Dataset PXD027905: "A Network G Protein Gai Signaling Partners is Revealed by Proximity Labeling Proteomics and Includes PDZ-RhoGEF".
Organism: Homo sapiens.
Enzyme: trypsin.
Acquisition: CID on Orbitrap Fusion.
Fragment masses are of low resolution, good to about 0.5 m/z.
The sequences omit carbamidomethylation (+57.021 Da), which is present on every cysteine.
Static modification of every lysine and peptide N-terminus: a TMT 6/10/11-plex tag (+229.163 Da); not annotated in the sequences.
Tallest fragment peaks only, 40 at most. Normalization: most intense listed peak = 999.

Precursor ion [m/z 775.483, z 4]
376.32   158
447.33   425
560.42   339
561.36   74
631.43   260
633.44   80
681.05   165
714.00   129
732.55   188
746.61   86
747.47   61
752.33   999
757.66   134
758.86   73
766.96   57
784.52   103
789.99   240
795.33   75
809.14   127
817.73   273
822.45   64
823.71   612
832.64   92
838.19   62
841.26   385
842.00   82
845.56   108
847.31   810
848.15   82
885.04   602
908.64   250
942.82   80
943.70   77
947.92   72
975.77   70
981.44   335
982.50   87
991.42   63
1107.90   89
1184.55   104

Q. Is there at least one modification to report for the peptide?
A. No, there is none to report.

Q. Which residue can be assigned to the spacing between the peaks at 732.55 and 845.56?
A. The residue matching the gap of 113.01 is leucine or isoleucine (L/I), residue mass 113.08.

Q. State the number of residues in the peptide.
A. Length: 20 residues.

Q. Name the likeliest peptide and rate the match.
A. KEVFRPLKPAGEVDLTALAK, very high, 99%

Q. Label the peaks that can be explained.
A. 376.32 -> y1; 447.33 -> y2; 560.42 -> y3; 631.43 -> y4; 732.55 -> y5; 845.56 -> y6; 942.82 -> y14^2; 991.42 -> y15^2; 795.33 -> y18^3; 838.19 -> y19^3; 681.05 -> b12^3; 714.00 -> b13^3; 752.33 -> b14^3; 1184.55 -> b15^2; 789.99 -> b15^3; 823.71 -> b16^3; 847.31 -> b17^3; 885.04 -> b18^3; 908.64 -> b19^3; 561.36 -> y3 13C

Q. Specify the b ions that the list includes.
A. b12, b13, b14, b15, b16, b17, b18 and b19.

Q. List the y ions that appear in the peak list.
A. y1, y2, y3, y4, y5, y6, y14, y15, y18 and y19.

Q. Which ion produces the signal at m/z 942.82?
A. m/z 942.82 is y14^2: the last 14 residues (LKPAGEVDLTALAK), charge 2+.